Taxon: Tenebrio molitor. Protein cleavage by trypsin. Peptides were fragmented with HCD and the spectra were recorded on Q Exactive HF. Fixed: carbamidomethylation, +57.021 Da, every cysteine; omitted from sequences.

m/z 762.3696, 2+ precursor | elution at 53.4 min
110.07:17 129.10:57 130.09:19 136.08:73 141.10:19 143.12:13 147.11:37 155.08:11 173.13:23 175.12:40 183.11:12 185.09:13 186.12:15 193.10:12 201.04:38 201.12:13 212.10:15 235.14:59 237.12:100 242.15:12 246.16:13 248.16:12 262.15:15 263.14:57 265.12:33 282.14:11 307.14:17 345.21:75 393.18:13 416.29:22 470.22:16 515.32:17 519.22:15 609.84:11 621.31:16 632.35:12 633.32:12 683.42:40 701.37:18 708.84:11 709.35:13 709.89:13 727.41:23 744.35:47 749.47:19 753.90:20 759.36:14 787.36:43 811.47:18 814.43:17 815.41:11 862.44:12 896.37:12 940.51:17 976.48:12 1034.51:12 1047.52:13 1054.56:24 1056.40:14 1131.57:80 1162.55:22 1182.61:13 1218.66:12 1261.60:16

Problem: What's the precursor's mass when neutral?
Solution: 1522.725 Da, from (m/z − 1.00728) × 2.

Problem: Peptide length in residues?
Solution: It has 14 residues.

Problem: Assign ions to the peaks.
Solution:
- y(1)-H2O, 129.10
- y(1)-NH3, 130.09
- Y immonium, 136.08
- y(1), 147.11
- a(2), 237.12
- y(2), 248.16
- b(2), 265.12
- y(3), 345.21
- b(3), 393.18
- y(5), 515.32
- y(12)-H2O++, 621.31
- y(8), 814.43
- y(10), 1034.51
- y(11), 1131.57

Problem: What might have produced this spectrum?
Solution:
  TYQPGYSPDAVPTK (0.99)

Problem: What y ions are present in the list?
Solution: y1, y2, y3, y5, y8, y10 and y11.